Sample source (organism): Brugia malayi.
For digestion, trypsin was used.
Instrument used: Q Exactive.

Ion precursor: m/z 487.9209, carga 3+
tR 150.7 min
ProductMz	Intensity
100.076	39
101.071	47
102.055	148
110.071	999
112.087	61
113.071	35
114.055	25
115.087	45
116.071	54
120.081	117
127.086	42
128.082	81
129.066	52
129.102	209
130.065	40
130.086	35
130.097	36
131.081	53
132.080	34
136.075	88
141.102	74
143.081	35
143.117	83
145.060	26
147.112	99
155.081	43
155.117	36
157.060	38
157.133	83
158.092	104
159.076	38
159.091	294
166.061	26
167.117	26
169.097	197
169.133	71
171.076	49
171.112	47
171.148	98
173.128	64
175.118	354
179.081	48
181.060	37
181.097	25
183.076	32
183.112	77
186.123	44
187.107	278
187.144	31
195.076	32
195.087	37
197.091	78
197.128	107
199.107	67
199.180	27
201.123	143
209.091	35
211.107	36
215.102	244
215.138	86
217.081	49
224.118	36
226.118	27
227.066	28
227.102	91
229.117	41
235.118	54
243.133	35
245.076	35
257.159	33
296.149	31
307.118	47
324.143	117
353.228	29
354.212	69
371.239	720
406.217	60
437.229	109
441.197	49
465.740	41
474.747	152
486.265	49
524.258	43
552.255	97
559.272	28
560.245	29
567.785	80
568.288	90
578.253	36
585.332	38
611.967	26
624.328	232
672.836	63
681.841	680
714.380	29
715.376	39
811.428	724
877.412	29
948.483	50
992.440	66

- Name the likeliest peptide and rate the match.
  VDLWHPEVDPVR
Chance of being right: 0.99

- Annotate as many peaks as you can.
  102.055	immonium E
110.071	immonium H
112.087	immonium R-NH3
158.092	y1-NH3
159.091	immonium W
169.133	internal PV-CO
175.118	y1
186.123	y3++
187.107	a2
197.091	b2-H2O
197.128	internal PV
199.107	internal PE-CO
201.123	internal DL-CO
209.091	internal PE-H2O
215.102	b2
227.102	internal PE
229.117	internal DL
235.118	internal HP
257.159	y2-NH3
296.149	internal WH-CO
324.143	internal WH
353.228	y3-H2O
354.212	y3-NH3
371.239	y3
406.217	y7++
437.229	internal LWH
441.197	internal PEVD
465.740	y8-H2O++
474.747	y8++
486.265	y4
552.255	internal DLWH
559.272	y9-NH3++
567.785	y9++
568.288	y9++ isotope
585.332	y5
624.328	y10++
672.836	y11-H2O++
681.841	y11++
714.380	y6
811.428	y7
877.412	b7
948.483	y8

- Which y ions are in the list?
  y1, y3, y4, y5, y6, y7, y8, y9, y10 and y11.

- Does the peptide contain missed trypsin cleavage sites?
  None present.